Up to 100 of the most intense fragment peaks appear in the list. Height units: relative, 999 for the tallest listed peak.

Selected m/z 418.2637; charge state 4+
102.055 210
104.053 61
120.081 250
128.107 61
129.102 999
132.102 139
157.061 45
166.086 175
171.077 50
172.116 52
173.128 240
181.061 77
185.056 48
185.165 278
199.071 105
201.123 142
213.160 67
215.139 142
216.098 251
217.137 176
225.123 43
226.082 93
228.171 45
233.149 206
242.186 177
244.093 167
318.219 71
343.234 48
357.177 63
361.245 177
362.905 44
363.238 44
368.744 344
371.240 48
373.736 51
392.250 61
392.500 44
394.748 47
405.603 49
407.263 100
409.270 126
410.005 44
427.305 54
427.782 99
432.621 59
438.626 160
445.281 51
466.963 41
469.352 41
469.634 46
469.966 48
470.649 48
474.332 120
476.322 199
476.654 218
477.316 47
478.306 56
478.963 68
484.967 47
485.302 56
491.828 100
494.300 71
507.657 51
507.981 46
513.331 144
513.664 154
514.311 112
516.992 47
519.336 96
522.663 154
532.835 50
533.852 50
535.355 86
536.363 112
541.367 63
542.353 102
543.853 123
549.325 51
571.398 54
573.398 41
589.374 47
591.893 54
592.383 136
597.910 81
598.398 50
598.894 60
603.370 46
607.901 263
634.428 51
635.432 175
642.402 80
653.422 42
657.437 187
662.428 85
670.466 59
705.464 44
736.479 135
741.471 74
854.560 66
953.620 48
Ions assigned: 132.10 -> y1 +L, 233.15 -> y2 +T, 361.25 -> y3 +K, 474.33 -> y4 +I, 573.40 -> y5 +V, 543.85 -> y10²⁺, 362.91 -> y10³⁺, 607.90 -> y11²⁺ +K, 405.60 -> y11³⁺, 657.44 -> y12²⁺ +V, 438.63 -> y12³⁺, 476.32 -> y13³⁺ +L, 519.34 -> y14³⁺ +E, 244.09 -> b2 +NE, 357.18 -> b3 +L, 549.33 -> b10²⁺, 215.14 -> y2-H2O, 343.23 -> y3-H2O, 491.83 -> y9-NH3²⁺, 598.89 -> y11-H2O²⁺, 705.46 -> y13-NH3²⁺, 226.08 -> b2-H2O, 216.10 -> a2, 469.35 -> internal-KVIK, 102.06 -> imm(E), 363.24 -> y10³⁺ 13C, 476.65 -> y13³⁺ 13C
Candidate: NELVKSRAAKVIKTL
Estimated confidence: 99%
Modifications: none
Calculated monoisotopic mass: 1669.0250 Da
Error: +0.4 ppm
Precursor neutral mass: 1669.026 Da

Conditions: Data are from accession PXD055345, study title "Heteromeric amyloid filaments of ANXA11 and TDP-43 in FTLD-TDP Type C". The analysed material came from Homo sapiens. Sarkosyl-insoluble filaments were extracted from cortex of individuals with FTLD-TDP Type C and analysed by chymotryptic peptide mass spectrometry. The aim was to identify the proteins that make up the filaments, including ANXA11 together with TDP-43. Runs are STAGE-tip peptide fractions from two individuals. The sample: material: prefrontal cortex, sarkosyl-insoluble filament extract; clinical group: FTLD-TDP type C; extract: sarkosyl-insoluble, chymotrypsin digest; fraction: 3. Digestion protease: chymotrypsin. Precursors were fragmented using HCD; instrument: Q Exactive Plus.